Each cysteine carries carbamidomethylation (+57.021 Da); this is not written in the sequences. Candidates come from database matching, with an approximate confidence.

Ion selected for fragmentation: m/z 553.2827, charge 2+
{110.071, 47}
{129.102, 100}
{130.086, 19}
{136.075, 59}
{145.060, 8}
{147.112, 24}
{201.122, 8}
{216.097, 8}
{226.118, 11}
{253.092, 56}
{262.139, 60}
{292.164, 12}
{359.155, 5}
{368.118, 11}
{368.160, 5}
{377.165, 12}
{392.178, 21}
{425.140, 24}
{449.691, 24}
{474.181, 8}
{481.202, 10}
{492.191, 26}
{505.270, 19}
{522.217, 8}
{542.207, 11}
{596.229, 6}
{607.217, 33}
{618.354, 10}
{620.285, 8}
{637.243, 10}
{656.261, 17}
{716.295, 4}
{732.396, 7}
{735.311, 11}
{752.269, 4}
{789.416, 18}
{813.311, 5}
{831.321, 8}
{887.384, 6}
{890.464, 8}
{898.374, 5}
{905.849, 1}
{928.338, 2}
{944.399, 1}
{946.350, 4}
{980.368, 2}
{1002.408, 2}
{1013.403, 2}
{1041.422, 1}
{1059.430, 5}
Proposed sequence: SGATGNLTQTR 0.90
PTMs: none
Monoisotopic mass: 1104.5523 Da
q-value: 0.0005
Protein's organism: Mycolicibacterium smegmatis
Peak assignments:
- b2+, 145.060
- b3+, 216.097
- y4+, 505.270
- y5+, 618.354
- y6+, 732.396
- y7+, 789.416
- y8+, 890.464

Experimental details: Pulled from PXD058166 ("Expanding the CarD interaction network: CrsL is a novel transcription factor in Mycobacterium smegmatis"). Taxon: Mycolicibacterium smegmatis. Sample conditions: material: cells; genotype: CarD-FLAG; treatment: anhydrotetracycline induction; dose: 1 ng/mL anhydrotetracycline; time: stationary phase (24 h); medium: Middlebrook 7H9 with 0.2% glycerol and 0.05% Tween 80; extract: anti-FLAG immunoprecipitation eluate. Proteolysis was carried out with trypsin. Acquired on Orbitrap Fusion Lumos with HCD.